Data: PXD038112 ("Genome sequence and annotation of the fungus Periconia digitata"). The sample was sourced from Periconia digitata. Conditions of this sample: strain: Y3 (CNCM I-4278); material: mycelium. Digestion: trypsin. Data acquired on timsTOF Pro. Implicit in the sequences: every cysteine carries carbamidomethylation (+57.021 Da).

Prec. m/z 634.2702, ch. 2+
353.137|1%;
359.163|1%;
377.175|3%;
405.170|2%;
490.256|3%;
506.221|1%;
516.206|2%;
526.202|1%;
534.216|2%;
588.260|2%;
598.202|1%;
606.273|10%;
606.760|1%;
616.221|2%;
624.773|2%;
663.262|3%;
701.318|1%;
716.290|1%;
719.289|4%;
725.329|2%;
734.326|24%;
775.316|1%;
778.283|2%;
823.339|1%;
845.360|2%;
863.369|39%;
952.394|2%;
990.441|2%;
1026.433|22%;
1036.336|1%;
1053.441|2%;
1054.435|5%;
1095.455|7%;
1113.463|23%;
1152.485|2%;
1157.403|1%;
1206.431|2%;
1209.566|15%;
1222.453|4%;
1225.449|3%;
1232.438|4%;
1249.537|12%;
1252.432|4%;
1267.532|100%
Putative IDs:
- GPSYEEDDSIR - very high
Modified residues: none; Elemental formula: C52H78N14O23; Calculated mass: 1266.5364 Da; Precursor mass error: -8.3 ppm; Share of listed intensity explained: 72%; Backbone bonds with an ion: 6 of 10; From protein: Acetyl-CoA carboxylase (PDIGIT_LOCUS14236, A0A9W4UQD9); Residues: 1306-1316; Protein's organism: Periconia digitata; Order taken from the database: G1-P2, D8-R11
Assignments: 1267.532: precursor | 863.369: y7 | 734.326: y6 | 1113.463: y9 | 1026.433: y8 | 1095.455: y9-H2O | 490.256: y4 | 663.262: b6 | 534.216: b5 | 588.260: y5-NH3 | 405.170: b4 | 516.206: b5-H2O | 845.360: y7-H2O | 778.283: b7 | 506.221: a5